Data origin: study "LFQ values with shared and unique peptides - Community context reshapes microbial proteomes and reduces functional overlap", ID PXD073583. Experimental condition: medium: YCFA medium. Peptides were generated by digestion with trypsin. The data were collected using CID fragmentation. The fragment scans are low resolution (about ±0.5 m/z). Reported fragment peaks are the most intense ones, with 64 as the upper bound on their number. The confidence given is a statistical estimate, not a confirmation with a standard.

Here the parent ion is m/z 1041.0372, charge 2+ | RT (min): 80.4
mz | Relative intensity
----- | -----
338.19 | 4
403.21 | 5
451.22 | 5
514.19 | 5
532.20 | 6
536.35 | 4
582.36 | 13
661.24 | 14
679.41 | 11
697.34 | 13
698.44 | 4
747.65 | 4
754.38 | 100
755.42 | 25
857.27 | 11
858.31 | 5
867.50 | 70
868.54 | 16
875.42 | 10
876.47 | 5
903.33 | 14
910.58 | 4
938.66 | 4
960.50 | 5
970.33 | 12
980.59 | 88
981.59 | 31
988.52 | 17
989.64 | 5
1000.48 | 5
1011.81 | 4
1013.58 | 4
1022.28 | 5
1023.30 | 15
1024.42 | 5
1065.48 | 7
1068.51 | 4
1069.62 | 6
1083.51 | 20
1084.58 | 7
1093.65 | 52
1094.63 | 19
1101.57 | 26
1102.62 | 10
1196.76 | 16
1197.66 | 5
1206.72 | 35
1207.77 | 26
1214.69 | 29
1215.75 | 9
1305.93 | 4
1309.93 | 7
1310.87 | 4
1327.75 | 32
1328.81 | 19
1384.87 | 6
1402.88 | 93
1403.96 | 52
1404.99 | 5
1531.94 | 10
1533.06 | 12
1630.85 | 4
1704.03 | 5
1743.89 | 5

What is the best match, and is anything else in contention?
EFTGDEPVLLLLGDMIYR
Assignment confidence: 0.99

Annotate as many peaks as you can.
{"y2": 338.19, "y3": 451.22, "b5-H2O": 532.20, "y4": 582.36, "b6-H2O": 661.24, "y5-H2O or b6": 679.41, "y5": 697.34, "y5 M+1": 698.44, "y6": 754.38, "y6 M+1": 755.42, "b8-H2O": 857.27, "b8-H2O M+1": 858.31, "y7": 867.50, "y7 M+1": 868.54, "b8": 875.42, "b8 M+1": 876.47, "y16²⁺": 903.33, "a9": 960.50, "y8": 980.59, "y8 M+1": 981.59, "b9": 988.52, "b9 M+1": 989.64, "b10-H2O": 1083.51, "y9": 1093.65, "y9 M+1": 1094.63, "b10": 1101.57, "b10 M+1": 1102.62, "b11-H2O": 1196.76, "y10": 1206.72, "y10 M+1": 1207.77, "b11": 1214.69, "b11 M+1": 1215.75, "y11": 1305.93, "b12": 1327.75, "b12 M+1": 1328.81, "y12": 1402.88, "y12 M+1": 1403.96, "y13": 1531.94, "b15": 1630.85, "y15": 1704.03, "b16": 1743.89}

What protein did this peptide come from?
UTP--glucose-1-phosphate uridylyltransferase (SAMN02745229_03878, A0A1M6FAL0, Butyrivibrio fibrisolvens), residues 472 to 489.

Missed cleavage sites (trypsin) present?
Zero.

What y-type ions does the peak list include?
y2, y3, y4, y5, y6, y7, y8, y9, y10, y11, y12, y13, y15 and y16.